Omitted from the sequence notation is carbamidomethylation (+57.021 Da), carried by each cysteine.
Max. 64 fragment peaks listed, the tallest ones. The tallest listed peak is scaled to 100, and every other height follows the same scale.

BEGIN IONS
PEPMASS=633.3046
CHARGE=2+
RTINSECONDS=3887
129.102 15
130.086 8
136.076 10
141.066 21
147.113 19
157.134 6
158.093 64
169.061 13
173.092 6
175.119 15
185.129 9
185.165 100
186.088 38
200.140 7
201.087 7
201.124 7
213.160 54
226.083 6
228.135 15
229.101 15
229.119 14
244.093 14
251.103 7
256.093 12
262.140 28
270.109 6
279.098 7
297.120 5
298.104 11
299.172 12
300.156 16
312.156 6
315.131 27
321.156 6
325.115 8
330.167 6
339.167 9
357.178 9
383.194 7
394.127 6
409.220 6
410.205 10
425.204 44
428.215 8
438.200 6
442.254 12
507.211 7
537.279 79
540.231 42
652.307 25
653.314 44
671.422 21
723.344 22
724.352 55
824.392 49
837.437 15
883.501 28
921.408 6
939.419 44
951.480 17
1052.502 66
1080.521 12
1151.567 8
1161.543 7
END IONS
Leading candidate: NAENLALDYDK [99%]
Mods: none | Molecular formula: C54H84N14O21 | Calculated monoisotopic mass: 1264.5935 Da | Error: +0.9 ppm | Share of listed intensity explained: 42% | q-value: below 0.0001 | Protein's organism: Fusobacterium nucleatum | Observed mass: 1264.595 Da | Order not shown by the fragments: none
Fragment ions: 158.093 -> a2; 724.352 -> y6; 425.204 -> y3; 653.314 -> y5; 540.231 -> y4; 186.088 -> b2; 262.140 -> y2; 315.131 -> b3; 147.113 -> y1; 951.480 -> y8; 300.156 -> int(ALD); 129.102 -> y1-H2O; 837.437 -> y7; 169.061 -> b2-NH3; 1080.521 -> y9; 299.172 -> int(NLA); 298.104 -> b3-NH3; 136.076 -> imm. Y; 339.167 -> int(ENL-H2O); 357.178 -> int(ENL); 428.215 -> int(AENL); 130.086 -> y1-NH3; 1151.567 -> y10; 507.211 -> int(LDYD); 394.127 -> int(DYD); 297.120 -> b3-H2O

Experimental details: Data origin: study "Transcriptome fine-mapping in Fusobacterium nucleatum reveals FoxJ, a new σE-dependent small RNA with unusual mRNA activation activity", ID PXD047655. The sample is from Fusobacterium nucleatum subsp. nucleatum ATCC 23726. Proteins were cut into peptides with trypsin. Fragmentation by HCD; spectra measured on Orbitrap Fusion.